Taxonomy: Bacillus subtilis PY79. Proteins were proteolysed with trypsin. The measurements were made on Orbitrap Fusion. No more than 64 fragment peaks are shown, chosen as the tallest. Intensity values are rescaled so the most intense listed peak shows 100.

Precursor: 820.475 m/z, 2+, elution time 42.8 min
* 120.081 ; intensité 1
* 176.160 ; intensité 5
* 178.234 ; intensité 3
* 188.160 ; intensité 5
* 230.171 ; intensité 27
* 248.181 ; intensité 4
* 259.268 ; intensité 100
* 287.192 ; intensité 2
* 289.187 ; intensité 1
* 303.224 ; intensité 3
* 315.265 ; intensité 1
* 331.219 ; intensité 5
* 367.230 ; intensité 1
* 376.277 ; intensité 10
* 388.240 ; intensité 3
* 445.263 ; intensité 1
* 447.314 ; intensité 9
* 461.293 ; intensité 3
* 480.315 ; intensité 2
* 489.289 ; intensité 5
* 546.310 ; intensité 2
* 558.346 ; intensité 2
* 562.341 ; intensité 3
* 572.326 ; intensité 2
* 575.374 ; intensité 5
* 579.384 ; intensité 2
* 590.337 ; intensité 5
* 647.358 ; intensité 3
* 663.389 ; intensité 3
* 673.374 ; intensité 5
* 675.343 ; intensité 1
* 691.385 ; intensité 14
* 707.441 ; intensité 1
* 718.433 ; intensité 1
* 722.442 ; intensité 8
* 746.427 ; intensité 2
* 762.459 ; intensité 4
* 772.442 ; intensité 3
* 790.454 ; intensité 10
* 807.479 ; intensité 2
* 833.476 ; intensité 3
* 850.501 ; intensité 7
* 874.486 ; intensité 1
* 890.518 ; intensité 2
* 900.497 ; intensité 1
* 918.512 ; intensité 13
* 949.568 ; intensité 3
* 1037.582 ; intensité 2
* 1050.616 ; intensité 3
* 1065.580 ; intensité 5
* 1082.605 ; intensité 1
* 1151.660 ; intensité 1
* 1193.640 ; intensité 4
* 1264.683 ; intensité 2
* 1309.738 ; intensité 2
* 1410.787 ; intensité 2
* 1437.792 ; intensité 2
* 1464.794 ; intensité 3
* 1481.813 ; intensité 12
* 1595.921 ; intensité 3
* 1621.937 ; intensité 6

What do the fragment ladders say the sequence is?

Since the precursor at m/z 820.475 has charge 2+, its neutral mass is 1638.935 Da.

y ladder, starting at 19.018 for water plus a proton, read from the C-terminus:
y1 376.277: +357.259 = K(+229.16)
y2 447.314: +71.037 = A
y3 575.374: +128.060 = Q
y4 722.442: +147.068 = F
y5 850.501: +128.059 = Q
y6 949.568: +99.067 = V
y7 1050.616: +101.048 = T
y8 1151.660: +101.044 = T
y10 1309.738: +158.078 = a gap consistent with A + S, or G + T
Beyond the last y ion, up to the whole peptide (MH+): 330.20 = T with the terminal +229.16

b series, read from the N-terminus, starting from a proton (1.007):
b1 331.219: +330.212 = T with the terminal +229.16
b2 388.240: +57.021 = G
b3 489.289: +101.049 = T
b4 590.337: +101.048 = T
b5 691.385: +101.048 = T
b6 790.454: +99.069 = V
b7 918.512: +128.058 = Q
b8 1065.580: +147.068 = F
b9 1193.640: +128.060 = Q
b10 1264.683: +71.043 = A
Subtracting water and the last b ion from MH+: 357.25 = K(+229.16)

The match is the peptide (tmt)-TGTTTVQFQAK(tmt). Its calculated mass is 1638.935 Da.

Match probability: 99%
Assigned peaks:
- 230.171: intact tag
- 691.385: b5+
- 918.512: b7+
- 376.277: y1+
- 790.454: b6+
- 447.314: y2+
- 722.442: y4+
- 850.501: y5+
- 1065.580: b8+
- 489.289: b3+
- 673.374: b5-H2O+
- 590.337: b4+
- 575.374: y3+
- 331.219: b1+
- 1193.640: b9+
- 762.459: a6+
- 663.389: a5+
- 772.442: b6-H2O+
- 303.224: a1+
- 388.240: b2+
- 949.568: y6+
- 461.293: a3+
- 833.476: y5-NH3+
- 562.341: a4+
- 1050.616: y7+
- 1264.683: b10+
- 890.518: a7+
- 1037.582: a8+
- 572.326: b4-H2O+
- 558.346: y3-NH3+
- 1309.738: y10+
- 120.081: F immonium
- 900.497: b7-H2O+
- 1151.660: y8+